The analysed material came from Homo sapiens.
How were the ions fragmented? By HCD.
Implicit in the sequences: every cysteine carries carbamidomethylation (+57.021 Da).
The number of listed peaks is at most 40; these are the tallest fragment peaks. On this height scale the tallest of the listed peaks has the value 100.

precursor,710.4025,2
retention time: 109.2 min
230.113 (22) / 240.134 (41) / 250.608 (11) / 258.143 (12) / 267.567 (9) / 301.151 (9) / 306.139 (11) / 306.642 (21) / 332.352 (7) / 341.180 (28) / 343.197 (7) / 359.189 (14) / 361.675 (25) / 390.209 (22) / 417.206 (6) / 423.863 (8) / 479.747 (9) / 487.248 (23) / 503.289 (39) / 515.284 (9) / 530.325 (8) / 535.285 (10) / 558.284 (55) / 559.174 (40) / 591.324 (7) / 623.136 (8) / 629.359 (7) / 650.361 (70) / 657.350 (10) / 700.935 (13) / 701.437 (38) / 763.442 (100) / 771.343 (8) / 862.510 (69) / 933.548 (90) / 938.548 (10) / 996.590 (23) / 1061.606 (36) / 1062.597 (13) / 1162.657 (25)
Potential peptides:
  (carb)-TITQAVIFINTR (tentative, 50%)
  (carb)-TITQAVIFLNTR (tentative, 50%)
Mass alone cannot separate the I and L versions.
Explained peaks (top candidate): internal-TQ at 230.11, b2-H2O+ at 240.13, b2+ at 258.14, internal-TQA at 301.15, b3-H2O+ at 341.18, internal-ITQ at 343.20, b3+ at 359.19, y3+ at 390.21, b4+ at 487.25, y4+ at 503.29, b5+ at 558.28, y11-H2O++ at 629.36, y5+ at 650.36, b6+ at 657.35, y6+ at 763.44, y7+ at 862.51, y8+ at 933.55, y9+ at 1061.61, y10+ at 1162.66